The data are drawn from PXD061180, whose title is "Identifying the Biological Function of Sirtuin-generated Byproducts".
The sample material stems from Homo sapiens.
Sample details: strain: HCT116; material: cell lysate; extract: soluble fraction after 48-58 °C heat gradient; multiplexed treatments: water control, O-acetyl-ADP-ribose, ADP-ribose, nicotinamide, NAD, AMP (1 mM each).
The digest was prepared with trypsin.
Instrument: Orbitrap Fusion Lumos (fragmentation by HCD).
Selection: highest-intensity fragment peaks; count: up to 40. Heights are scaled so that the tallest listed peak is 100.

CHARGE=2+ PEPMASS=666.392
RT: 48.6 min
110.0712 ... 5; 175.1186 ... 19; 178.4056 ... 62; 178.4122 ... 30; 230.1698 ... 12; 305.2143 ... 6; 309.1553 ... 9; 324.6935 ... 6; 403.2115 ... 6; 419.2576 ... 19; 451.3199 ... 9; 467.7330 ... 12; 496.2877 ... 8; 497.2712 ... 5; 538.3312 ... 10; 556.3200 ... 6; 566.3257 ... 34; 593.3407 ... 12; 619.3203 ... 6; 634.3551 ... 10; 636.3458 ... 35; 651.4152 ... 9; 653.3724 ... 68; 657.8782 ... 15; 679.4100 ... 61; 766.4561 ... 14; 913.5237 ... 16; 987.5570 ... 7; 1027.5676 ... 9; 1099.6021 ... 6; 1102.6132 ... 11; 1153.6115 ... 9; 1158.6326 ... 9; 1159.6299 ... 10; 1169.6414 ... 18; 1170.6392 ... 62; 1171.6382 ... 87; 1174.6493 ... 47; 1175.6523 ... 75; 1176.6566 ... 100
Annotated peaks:
175.1186 → y1
305.2143 → intact tag
309.1553 → int PPN
419.2576 → b1
538.3312 → a2
556.3200 → y5
566.3257 → b2
636.3458 → y6-17
651.4152 → a3
653.3724 → y6
657.8782 → p-17^2
679.4100 → b3
766.4561 → y7
913.5237 → y8
987.5570 → b6
Match: (+304.21)-NFLPPNLGR
Estimated probability: 99%
Modified residues: a TMTpro tag on the N-terminus
Elemental formula: C55[13C]7H99N15[15N]2O15
Calculated monoisotopic mass: 1330.7682 Da
Share of listed intensity explained: 35%
Bonds covered: 6 of 8
Protein: Exportin-4 (XPO4, Q9C0E2)
Protein's organism: Homo sapiens
Measured neutral mass: 1330.769 Da
Peptide ends: one end was not made by the enzyme
Stretches of unproven order: P5-N6, L7-G8